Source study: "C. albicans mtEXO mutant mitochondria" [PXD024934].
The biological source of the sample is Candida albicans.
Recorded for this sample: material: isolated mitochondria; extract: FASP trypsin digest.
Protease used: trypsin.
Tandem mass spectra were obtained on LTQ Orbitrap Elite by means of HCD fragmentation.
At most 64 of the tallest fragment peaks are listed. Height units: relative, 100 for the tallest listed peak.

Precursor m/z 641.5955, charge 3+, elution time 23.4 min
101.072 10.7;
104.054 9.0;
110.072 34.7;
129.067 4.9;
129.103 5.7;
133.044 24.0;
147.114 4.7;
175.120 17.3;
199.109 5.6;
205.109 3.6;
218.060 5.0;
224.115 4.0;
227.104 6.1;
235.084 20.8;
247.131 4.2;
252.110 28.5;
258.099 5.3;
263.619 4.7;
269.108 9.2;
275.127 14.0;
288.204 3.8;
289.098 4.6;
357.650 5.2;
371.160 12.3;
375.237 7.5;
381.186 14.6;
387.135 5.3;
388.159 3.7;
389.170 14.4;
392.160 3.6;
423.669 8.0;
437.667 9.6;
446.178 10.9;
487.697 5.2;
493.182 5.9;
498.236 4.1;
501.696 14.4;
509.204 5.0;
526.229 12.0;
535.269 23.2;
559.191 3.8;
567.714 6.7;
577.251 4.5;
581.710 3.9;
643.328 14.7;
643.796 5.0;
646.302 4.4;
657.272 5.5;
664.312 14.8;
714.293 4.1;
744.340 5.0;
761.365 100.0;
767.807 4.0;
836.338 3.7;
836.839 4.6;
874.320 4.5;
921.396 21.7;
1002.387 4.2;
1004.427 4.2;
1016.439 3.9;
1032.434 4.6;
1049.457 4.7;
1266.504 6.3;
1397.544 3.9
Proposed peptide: NHHHMGC[+57.0215]QC[+57.0215]PEC[+57.0215]SLR
Posterior probability: 0.99
Molecular formula: C74H115N29O24S4
Calculated monoisotopic mass: 1921.7553 Da
Precursor error: +4.9 ppm
Explained intensity: 85%
Measured neutral mass: 1921.765 Da
Peaks accounted for:
101.072 10.7 [Imm-Q];
104.054 9.0 [Imm-M];
110.072 34.7 [Imm-H];
129.067 4.9 [unassigned];
129.103 5.7 [unassigned];
133.044 24.0 [Imm-C(cam)];
147.114 4.7 [unassigned];
175.120 17.3 [y1];
199.109 5.6 [PE-CO internal];
205.109 3.6 [unassigned];
218.060 5.0 [GC[+57.0215] internal];
224.115 4.0 [a2];
227.104 6.1 [PE internal];
235.084 20.8 [b2-NH3];
247.131 4.2 [HH-CO internal];
252.110 28.5 [b2];
258.099 5.3 [unassigned];
263.619 4.7 [b4²⁺];
269.108 9.2 [HM internal];
275.127 14.0 [HH internal];
288.204 3.8 [y2];
289.098 4.6 [C[+57.0215]Q internal];
357.650 5.2 [b6²⁺];
371.160 12.3 [b3-H2O];
375.237 7.5 [y3];
381.186 14.6 [y6²⁺];
387.135 5.3 [C[+57.0215]PE internal];
388.159 3.7 [unassigned];
389.170 14.4 [b3];
392.160 3.6 [unassigned];
423.669 8.0 [unassigned];
437.667 9.6 [b7²⁺];
446.178 10.9 [unassigned];
487.697 5.2 [unassigned];
493.182 5.9 [b8-NH3²⁺];
498.236 4.1 [a4];
501.696 14.4 [b8²⁺];
509.204 5.0 [b4-NH3];
526.229 12.0 [b4];
535.269 23.2 [y4];
559.191 3.8 [unassigned];
567.714 6.7 [unassigned];
577.251 4.5 [unassigned];
581.710 3.9 [b9²⁺];
643.328 14.7 [unassigned];
643.796 5.0 [unassigned];
646.302 4.4 [y5-H2O];
657.272 5.5 [b5];
664.312 14.8 [y5];
714.293 4.1 [b6];
744.340 5.0 [y6-NH3];
761.365 100.0 [y6];
767.807 4.0 [y12²⁺];
836.338 3.7 [y13²⁺];
836.839 4.6 [y13²⁺ isotope];
874.320 4.5 [b7];
921.396 21.7 [y7];
1002.387 4.2 [b8];
1004.427 4.2 [unassigned];
1016.439 3.9 [unassigned];
1032.434 4.6 [y8-NH3];
1049.457 4.7 [y8];
1266.504 6.3 [y10];
1397.544 3.9 [y11]